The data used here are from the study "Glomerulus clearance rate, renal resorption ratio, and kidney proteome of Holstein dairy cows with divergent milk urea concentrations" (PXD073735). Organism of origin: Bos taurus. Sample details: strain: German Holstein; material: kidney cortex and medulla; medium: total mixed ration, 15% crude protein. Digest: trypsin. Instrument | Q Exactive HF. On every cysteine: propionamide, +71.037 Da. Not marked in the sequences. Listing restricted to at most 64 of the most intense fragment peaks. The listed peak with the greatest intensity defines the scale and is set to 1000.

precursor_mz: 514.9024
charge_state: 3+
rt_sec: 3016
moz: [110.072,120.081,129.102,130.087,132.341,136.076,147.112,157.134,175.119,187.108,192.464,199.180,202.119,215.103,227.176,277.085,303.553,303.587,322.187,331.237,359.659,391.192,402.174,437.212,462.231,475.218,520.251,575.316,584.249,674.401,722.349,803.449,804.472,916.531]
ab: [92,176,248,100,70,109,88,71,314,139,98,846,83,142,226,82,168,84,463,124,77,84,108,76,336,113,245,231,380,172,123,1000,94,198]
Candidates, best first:
1. VDIM(+15.99)ENQIM(+15.99)DFR | high, 99%
PTMs: oxidation on M4 and oxidation on M9
Chemical formula: C64H103N17O23S2
Calculated mass: 1541.6854 Da
Error: -0.0 ppm
Share of listed intensity explained: 29%
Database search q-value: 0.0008
Observed mass: 1541.685 Da
Order not shown by the fragments: V1-D2, I3-M4, E5-I8
Fragment matches:
imm(F): 120.081
y1: 175.119
a2: 187.108
b2: 215.103
y2: 322.187
y3: 437.212
b4: 475.218
y4-CH4SO: 520.251
y4: 584.249
Likely also present: TDKVFEVM(+15.99)LATDR (3+), giving y3 391.192, y4 462.231, y5 575.316, y6 722.349